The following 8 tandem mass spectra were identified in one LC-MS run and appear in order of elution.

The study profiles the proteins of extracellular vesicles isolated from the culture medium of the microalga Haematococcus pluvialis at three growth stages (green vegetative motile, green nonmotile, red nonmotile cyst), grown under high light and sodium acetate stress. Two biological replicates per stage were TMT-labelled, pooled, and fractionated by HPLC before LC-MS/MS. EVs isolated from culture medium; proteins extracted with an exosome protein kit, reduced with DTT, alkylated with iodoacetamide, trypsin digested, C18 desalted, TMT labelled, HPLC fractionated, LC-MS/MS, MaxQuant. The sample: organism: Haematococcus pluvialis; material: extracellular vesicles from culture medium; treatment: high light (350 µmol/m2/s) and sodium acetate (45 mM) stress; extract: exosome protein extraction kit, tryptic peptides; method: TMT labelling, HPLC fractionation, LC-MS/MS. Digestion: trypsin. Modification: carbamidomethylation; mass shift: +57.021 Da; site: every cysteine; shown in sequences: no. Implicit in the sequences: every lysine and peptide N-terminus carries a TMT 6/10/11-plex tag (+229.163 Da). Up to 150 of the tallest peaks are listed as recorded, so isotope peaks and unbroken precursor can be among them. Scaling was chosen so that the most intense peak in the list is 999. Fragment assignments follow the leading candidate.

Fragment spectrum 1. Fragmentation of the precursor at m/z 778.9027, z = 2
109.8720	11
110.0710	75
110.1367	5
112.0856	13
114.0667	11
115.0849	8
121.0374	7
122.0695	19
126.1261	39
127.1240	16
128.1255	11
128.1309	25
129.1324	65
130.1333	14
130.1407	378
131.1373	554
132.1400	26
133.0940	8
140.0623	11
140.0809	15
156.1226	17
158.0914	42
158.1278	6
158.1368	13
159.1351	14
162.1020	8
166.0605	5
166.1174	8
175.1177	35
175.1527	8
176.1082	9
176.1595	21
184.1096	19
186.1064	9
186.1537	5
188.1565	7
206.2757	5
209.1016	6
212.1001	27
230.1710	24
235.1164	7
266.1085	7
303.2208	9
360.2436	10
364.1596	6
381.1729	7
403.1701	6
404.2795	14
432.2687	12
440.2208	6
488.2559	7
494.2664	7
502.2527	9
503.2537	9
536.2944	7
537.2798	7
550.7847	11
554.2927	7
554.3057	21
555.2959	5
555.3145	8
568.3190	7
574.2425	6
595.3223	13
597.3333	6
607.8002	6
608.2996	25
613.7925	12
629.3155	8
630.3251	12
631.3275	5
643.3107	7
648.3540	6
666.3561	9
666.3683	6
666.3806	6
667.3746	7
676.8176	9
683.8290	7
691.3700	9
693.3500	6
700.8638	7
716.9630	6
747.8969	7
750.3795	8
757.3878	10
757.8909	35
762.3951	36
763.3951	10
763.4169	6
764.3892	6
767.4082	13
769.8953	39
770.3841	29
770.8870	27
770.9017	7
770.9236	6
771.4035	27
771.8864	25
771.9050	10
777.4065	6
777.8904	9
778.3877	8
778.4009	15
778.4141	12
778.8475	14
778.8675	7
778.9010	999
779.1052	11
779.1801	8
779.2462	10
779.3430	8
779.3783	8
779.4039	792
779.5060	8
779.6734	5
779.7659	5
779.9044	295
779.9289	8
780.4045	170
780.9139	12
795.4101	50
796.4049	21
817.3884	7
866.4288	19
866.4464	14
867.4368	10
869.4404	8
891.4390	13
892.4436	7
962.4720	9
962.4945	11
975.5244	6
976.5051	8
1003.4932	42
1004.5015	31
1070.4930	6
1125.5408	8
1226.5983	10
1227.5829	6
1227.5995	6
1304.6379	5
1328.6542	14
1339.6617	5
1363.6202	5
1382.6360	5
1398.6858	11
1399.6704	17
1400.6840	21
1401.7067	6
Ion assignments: 175.1177 y1; 554.3057 y5; 691.3700 y6; 762.3951 y7; 891.4390 y8; 962.4720 y9; 1125.5408 y10; 1226.5983 y11; 613.7925 y11++; 432.2687 b2; 595.3223 b3; 666.3683 b4; 795.4101 b5; 866.4464 b6; 1003.4932 b7; 502.2527 b7++; 550.7847 b8++; 607.8002 b9++; 643.3107 b10++; 158.0914 y1-NH3; 440.2208 y4-NH3; 537.2798 y5-NH3; 648.3540 b4-H2O; 303.2208 a1; 767.4082 a5; 769.8953 prec-H2O++; 770.3841 prec-NH3++; 778.9010 prec++; 209.1016 internal AH; 212.1001 internal PN; 235.1164 internal HP; 110.0710 H immonium; 112.0856 R-NH3 immonium; 230.1710 intact tag; 126.1261 reporter; 127.1240 reporter; 128.1255 reporter; 128.1309 reporter; 129.1324 reporter; 130.1333 reporter; 130.1407 reporter; 131.1373 reporter; 132.1400 reporter M+1; 555.3145 y5 M+1; 763.3951 y7 M+1; 770.8870 prec-NH3++ M+1; 892.4436 y8 M+1; 1004.5015 b7 M+1; 1227.5995 y11 M+1
Candidate sequences: {"TTYAEAHPNAPR": "high, 99%"}
Formula: C65[13C]4H106N19[15N]O21
Monoisotopic mass: 1555.7946 Da
Source protein: Low-CO2 inducible (HaLaN_25860, A0A6A0A3Y4)
Precursor neutral mass: 1555.791 Da

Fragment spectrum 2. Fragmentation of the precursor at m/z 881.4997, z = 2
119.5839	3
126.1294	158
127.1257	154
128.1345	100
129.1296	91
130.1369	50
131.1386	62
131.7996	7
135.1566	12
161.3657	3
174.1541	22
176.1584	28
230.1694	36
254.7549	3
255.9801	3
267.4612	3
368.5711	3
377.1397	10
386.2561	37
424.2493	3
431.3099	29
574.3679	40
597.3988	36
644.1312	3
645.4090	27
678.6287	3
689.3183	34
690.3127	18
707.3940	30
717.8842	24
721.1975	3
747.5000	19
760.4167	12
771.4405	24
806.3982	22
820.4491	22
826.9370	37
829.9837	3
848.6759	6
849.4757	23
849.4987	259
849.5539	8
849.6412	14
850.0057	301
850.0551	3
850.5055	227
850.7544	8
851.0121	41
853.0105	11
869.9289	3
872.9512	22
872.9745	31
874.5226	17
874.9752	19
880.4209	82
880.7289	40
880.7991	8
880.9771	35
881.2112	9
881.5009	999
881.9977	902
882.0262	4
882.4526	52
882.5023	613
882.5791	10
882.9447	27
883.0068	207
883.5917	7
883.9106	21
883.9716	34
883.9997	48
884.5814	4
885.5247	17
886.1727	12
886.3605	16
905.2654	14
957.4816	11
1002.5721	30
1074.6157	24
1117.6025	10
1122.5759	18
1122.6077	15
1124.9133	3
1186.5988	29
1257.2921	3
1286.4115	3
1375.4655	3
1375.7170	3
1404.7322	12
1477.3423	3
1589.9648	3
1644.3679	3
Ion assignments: 574.3679 y3; 645.4090 y4; 874.5226 y6; 1002.5721 y8; 386.2561 b2; 760.4167 b6; 1117.6025 b10; 849.4987 prec-CH4SO++; 872.9745 prec-NH3++; 230.1694 intact tag; 126.1294 reporter; 127.1257 reporter; 128.1345 reporter; 129.1296 reporter; 130.1369 reporter; 131.1386 reporter; 850.0057 prec-CH4SO++ M+1; 850.5055 prec-CH4SO++ M+2; 851.0121 prec-CH4SO++ M+3
Candidate sequences: {"VGVGM(ox)AGAQTAPTK": "fairly high, 90%"}
Formula: C70[13C]8H134N18[15N]2O23S
Monoisotopic mass: 1760.9861 Da
Precursor neutral mass: 1760.985 Da

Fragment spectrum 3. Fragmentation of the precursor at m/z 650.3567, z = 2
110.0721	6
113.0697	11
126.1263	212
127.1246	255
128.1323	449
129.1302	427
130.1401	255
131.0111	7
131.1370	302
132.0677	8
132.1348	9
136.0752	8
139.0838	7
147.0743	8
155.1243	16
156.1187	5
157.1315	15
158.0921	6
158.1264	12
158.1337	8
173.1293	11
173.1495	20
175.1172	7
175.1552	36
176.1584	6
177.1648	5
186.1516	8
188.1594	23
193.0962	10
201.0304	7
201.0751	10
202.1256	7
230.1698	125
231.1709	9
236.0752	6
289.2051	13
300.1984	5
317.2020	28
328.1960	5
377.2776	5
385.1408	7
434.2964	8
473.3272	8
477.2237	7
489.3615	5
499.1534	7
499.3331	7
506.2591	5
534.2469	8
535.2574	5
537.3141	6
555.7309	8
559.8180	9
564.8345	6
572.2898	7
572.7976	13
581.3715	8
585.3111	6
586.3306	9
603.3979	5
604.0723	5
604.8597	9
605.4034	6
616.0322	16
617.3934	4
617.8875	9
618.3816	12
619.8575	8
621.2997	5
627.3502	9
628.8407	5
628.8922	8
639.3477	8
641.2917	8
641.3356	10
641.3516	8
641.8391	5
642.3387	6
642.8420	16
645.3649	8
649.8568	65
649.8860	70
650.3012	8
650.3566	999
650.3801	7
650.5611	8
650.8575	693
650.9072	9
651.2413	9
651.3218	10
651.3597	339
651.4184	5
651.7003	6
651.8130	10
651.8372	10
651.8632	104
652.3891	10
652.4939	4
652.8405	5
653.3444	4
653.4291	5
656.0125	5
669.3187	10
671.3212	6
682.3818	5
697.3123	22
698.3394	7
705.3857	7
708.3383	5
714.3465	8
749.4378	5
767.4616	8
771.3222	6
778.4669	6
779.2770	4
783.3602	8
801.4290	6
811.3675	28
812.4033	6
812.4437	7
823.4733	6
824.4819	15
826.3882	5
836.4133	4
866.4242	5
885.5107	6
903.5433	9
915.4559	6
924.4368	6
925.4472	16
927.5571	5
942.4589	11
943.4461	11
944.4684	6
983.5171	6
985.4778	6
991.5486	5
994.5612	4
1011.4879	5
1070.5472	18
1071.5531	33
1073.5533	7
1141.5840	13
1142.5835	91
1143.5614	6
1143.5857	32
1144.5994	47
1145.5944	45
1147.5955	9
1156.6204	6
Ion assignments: 489.3615 y2; 603.3979 y3; 823.4733 y5; 983.5171 y6; 317.2020 b1; 477.2237 b2; 534.2469 b3; 697.3123 b4; 811.3675 b5; 924.4368 b6; 749.4378 y4-NH3; 289.2051 a1; 506.2591 a3; 669.3187 a4; 783.3602 a5; 641.3516 prec-H2O++; 650.3566 prec++; 136.0752 Y immonium; 230.1698 intact tag; 126.1263 reporter; 127.1246 reporter; 128.1323 reporter; 129.1302 reporter; 130.1401 reporter; 131.1370 reporter; 231.1709 intact tag M+1; 650.8575 prec++ M+1
Candidate sequences: {"SCGYNLK": "fairly high, 90%"}
Formula: C51[13C]8H96N12[15N]2O16S
Monoisotopic mass: 1298.7059 Da
Source protein: Tr-type G domain-containing protein (HaLaN_27640, A0A6A0A900)
Precursor neutral mass: 1298.699 Da

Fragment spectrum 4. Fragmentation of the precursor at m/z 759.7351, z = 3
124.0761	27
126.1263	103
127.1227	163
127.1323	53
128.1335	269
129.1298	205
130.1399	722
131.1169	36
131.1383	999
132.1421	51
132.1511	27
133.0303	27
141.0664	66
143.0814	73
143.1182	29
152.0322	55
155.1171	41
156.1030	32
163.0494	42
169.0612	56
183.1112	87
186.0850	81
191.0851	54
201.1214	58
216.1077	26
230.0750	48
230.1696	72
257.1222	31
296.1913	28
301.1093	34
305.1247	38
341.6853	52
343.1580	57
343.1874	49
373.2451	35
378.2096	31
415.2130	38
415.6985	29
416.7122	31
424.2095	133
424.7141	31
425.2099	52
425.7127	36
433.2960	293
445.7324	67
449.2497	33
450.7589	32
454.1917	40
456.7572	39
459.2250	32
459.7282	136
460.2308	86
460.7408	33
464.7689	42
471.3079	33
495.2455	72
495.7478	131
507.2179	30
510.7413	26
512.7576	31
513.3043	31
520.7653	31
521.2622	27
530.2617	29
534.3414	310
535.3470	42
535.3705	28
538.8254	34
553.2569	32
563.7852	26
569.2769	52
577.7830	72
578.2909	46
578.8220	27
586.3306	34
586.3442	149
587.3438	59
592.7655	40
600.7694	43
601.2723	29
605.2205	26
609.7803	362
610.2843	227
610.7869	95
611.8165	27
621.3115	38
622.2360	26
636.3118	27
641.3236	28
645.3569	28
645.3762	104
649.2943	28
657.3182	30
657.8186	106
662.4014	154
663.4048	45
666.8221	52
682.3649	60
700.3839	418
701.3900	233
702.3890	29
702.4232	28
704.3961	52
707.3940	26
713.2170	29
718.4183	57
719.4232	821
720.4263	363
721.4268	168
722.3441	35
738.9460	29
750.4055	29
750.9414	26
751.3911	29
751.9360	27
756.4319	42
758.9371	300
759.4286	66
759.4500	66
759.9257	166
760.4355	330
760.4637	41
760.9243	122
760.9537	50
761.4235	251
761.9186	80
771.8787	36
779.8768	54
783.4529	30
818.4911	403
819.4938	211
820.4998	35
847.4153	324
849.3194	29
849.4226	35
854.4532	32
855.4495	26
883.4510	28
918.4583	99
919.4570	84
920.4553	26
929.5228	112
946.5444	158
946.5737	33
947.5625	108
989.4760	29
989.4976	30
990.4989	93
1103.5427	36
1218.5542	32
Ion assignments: 433.2960 y2; 534.3414 y3; 662.4014 y4; 719.4232 y5; 818.4911 y6; 946.5444 y7; 471.3079 b3; 586.3442 b4; 700.3839 b6; 847.4153 b7; 918.4583 b8; 989.4976 b9; 1103.5427 b10; 1218.5542 b11; 645.3762 y4-NH3; 929.5228 y7-NH3; 464.7689 y7-H2O++; 578.8220 y9-H2O++; 682.3649 b6-H2O; 854.4532 b8-CH4SO; 143.0814 internal AA; 186.0850 internal AN; 230.0750 internal ND; 257.1222 internal AAN; 343.1580 internal NDL; 230.1696 intact tag; 126.1263 reporter; 127.1227 reporter; 127.1323 reporter; 128.1335 reporter; 129.1298 reporter; 130.1399 reporter; 131.1383 reporter; 132.1421 reporter M+1; 535.3470 y3 M+1; 587.3438 b4 M+1; 663.4048 y4 M+1; 701.3900 b6 M+1; 702.3890 b6 M+2; 720.4263 y5 M+1; 721.4268 y5 M+2; 819.4938 y6 M+1; 820.4998 y6 M+2; 855.4495 b8-CH4SO M+1; 919.4570 b8 M+1; 920.4553 b8 M+2
Candidate sequences: {"AAVDGGM(ox)AANDLQVGQTGK": "high, 99%"}
Formula: C89[13C]8H163N25[15N]2O33S
Monoisotopic mass: 2276.1836 Da
Source protein: ETF domain-containing protein (HaLaN_22967, A0A6A0A0S2)
Precursor neutral mass: 2276.183 Da

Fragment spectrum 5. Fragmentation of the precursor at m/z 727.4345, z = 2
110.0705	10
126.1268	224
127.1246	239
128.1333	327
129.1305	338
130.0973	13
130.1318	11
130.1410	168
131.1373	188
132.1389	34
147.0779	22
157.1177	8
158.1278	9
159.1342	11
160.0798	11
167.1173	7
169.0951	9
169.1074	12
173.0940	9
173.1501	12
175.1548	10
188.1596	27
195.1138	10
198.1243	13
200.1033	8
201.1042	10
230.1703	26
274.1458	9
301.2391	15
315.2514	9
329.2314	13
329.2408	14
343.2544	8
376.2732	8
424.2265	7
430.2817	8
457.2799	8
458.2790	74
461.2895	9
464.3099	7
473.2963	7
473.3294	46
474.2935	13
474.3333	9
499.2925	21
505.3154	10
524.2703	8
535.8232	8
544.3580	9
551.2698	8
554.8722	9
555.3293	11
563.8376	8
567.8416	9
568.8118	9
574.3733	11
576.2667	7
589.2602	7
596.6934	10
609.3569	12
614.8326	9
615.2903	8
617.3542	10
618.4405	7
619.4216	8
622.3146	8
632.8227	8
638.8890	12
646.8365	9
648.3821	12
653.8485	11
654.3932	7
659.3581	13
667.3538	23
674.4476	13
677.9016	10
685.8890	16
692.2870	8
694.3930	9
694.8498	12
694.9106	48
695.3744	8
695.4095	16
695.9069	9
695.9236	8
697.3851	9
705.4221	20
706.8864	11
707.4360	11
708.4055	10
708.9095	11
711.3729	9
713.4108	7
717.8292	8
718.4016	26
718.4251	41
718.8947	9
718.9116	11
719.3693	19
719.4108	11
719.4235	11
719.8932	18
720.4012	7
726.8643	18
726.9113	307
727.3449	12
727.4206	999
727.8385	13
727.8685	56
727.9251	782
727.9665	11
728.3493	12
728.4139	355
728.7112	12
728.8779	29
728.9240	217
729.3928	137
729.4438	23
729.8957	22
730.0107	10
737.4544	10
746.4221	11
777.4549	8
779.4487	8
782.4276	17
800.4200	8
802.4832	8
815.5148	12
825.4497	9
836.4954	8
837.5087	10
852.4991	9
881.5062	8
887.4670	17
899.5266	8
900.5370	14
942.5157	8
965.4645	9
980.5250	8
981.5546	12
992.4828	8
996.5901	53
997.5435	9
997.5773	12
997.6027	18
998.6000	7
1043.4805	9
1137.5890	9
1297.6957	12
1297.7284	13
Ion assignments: 376.2732 y1; 473.3294 y2; 574.3733 y3; 802.4832 y5; 899.5266 y6; 996.5901 y7; 329.2408 b1; 458.2790 b2; 555.3293 b3; 981.5546 b7; 301.2391 a1; 430.2817 a2; 718.4251 prec-H2O++; 230.1703 intact tag; 126.1268 reporter; 127.1246 reporter; 128.1333 reporter; 129.1305 reporter; 130.1318 reporter; 130.1410 reporter; 131.1373 reporter; 132.1389 reporter M+1; 474.3333 y2 M+1
Candidate sequences: {"VEPPEVTPK": "fairly high, 95%"}
Formula: C61[13C]8H114N12[15N]2O19
Monoisotopic mass: 1452.8594 Da
Source protein: Aha1_N domain-containing protein (HaLaN_27125, A0A6A0A7T6)
Precursor neutral mass: 1452.854 Da

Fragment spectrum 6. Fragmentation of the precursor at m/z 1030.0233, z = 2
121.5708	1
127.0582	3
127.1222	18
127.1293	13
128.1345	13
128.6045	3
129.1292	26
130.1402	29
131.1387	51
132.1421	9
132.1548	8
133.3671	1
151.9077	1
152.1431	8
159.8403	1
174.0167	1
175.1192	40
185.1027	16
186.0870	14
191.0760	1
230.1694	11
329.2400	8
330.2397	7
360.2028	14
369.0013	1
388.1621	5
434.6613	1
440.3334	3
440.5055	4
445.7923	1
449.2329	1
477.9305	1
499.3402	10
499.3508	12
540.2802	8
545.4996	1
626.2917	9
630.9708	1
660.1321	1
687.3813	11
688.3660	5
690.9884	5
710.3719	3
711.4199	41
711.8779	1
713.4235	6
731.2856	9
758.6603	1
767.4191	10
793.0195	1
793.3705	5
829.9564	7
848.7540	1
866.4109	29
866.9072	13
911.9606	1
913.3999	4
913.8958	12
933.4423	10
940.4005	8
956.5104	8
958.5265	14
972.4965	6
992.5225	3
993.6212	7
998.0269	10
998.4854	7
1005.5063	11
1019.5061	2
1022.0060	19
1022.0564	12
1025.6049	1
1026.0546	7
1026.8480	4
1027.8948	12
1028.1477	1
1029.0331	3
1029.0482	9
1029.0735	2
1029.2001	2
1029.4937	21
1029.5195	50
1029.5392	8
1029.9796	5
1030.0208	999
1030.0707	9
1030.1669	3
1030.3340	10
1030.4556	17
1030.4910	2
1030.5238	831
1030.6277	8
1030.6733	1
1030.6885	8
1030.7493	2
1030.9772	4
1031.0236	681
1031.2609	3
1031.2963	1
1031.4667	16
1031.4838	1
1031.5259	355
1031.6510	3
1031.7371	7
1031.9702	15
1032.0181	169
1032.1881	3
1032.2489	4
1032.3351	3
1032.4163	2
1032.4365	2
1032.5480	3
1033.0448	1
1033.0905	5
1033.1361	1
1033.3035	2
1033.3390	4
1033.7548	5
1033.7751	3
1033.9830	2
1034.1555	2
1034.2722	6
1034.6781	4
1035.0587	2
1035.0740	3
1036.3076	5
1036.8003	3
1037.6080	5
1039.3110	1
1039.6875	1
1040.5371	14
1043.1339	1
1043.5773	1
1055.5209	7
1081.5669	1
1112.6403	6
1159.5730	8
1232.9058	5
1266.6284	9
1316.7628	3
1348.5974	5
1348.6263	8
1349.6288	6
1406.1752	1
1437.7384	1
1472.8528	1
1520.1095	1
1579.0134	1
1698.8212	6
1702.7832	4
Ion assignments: 175.1192 y1; 360.2028 y3; 687.3813 y6; 1348.6263 y12; 329.2400 b1; 499.3402 b3; 711.4199 b5; 972.4965 b7; 1030.0208 prec++; 230.1694 intact tag; 127.1222 reporter; 127.1293 reporter; 128.1345 reporter; 129.1292 reporter; 130.1402 reporter; 131.1387 reporter; 132.1421 reporter M+1; 1349.6288 y12 M+1
Candidate sequences: {"VLGPDTCQQGSLVDGQR": "fairly high, 90%"}
Formula: C82[13C]4H144N25[15N]O30S
Monoisotopic mass: 2058.0367 Da
Source protein: Alanyl-tRNA synthetase (HaLaN_25594, A0A6A0A3N8)
Precursor neutral mass: 2058.032 Da

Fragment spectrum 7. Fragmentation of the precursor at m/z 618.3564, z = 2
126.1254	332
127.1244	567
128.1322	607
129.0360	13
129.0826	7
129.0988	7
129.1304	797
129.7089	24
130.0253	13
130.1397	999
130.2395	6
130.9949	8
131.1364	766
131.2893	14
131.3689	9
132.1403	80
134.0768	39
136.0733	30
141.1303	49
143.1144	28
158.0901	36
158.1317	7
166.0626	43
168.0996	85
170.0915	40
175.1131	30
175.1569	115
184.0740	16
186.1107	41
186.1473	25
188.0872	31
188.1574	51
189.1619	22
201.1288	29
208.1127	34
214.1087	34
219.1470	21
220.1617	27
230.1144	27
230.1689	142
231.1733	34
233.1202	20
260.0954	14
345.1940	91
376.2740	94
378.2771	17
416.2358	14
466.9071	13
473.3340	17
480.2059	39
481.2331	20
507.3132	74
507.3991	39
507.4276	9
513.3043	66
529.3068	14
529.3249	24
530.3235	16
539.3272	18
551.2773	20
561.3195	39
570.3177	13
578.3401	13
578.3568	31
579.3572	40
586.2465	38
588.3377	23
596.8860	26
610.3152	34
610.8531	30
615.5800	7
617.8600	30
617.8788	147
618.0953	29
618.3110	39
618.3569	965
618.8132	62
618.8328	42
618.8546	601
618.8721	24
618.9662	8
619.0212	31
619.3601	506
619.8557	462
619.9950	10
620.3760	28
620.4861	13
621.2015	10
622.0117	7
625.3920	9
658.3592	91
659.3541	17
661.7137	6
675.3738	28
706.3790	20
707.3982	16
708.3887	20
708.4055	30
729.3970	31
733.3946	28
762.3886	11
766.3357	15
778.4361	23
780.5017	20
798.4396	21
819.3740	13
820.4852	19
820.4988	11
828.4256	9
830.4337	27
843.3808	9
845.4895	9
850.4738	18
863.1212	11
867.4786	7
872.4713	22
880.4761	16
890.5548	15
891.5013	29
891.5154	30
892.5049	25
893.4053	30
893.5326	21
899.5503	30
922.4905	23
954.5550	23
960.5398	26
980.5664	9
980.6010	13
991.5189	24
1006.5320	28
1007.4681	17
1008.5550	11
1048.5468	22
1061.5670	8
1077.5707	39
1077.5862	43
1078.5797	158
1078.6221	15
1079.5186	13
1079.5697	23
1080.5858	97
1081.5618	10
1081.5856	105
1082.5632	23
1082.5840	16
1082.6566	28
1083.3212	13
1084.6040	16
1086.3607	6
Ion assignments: 376.2740 y1; 507.3132 y2; 578.3568 y3; 707.3982 y4; 820.4852 y5; 891.5154 y6; 345.1940 b1; 416.2358 b2; 529.3249 b3; 658.3592 b4; 729.3970 b5; 561.3195 y3-NH3; 618.3569 prec++; 230.1689 intact tag; 126.1254 reporter; 127.1244 reporter; 128.1322 reporter; 129.1304 reporter; 130.1397 reporter; 131.1364 reporter; 132.1403 reporter M+1; 231.1733 intact tag M+1; 530.3235 b3 M+1; 618.8546 prec++ M+1
Candidate sequences: {"DALEAMK": "high, 99%"}
Formula: C48[13C]8H96N10[15N]2O16S
Monoisotopic mass: 1234.6997 Da
Precursor neutral mass: 1234.698 Da

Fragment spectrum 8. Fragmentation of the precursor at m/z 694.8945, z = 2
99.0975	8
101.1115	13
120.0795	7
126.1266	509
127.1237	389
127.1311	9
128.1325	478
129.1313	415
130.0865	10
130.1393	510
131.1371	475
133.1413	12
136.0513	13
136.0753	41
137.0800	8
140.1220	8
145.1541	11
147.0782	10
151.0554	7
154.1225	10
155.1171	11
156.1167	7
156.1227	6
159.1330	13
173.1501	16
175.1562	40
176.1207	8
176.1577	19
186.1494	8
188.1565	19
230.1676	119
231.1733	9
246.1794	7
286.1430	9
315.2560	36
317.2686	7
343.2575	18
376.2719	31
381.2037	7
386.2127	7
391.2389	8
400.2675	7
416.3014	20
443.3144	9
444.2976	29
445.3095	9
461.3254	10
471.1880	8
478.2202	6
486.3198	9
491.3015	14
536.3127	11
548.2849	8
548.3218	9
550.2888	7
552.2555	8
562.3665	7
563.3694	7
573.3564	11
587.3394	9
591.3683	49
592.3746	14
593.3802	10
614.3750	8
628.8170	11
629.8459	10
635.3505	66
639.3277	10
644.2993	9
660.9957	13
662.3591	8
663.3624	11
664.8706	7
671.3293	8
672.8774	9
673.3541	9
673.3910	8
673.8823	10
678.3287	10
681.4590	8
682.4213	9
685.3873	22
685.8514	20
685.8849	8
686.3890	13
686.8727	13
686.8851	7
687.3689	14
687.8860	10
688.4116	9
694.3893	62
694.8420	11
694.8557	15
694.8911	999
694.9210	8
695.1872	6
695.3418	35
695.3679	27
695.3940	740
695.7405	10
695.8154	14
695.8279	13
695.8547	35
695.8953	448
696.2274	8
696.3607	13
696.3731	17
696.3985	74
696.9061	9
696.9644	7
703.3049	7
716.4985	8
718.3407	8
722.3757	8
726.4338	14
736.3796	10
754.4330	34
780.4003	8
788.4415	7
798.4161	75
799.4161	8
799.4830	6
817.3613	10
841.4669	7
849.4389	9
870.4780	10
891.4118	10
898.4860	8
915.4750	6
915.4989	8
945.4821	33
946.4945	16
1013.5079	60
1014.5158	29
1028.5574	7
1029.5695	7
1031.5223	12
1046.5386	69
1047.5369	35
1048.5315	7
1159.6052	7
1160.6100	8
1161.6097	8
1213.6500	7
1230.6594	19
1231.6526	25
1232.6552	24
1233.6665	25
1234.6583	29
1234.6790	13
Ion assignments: 376.2719 y1; 491.3015 y2; 548.3218 y3; 635.3505 y4; 798.4161 y5; 945.4821 y6; 1046.5386 y7; 343.2575 b1; 444.2976 b2; 591.3683 b3; 754.4330 b4; 841.4669 b5; 898.4860 b6; 1013.5079 b7; 780.4003 y5-H2O; 573.3564 b3-H2O; 315.2560 a1; 416.3014 a2; 563.3694 a3; 726.4338 a4; 694.8911 prec++; 120.0795 F immonium; 136.0753 Y immonium; 230.1676 intact tag; 126.1266 reporter; 127.1237 reporter; 127.1311 reporter; 128.1325 reporter; 129.1313 reporter; 130.1393 reporter; 131.1371 reporter; 137.0800 Y immonium M+1; 231.1733 intact tag M+1; 592.3746 b3 M+1; 593.3802 b3 M+2; 799.4161 y5 M+1; 1014.5158 b7 M+1; 1047.5369 y7 M+1; 1048.5315 y7 M+2
Candidate sequences: {"ITFYSGDK": "high, 99%"}
Formula: C59[13C]8H103N11[15N]2O18
Monoisotopic mass: 1387.7753 Da
Source protein: NADH-ubiquinone oxidoreductase chain 5 (nad5, A0A5B9R233)
Precursor neutral mass: 1387.774 Da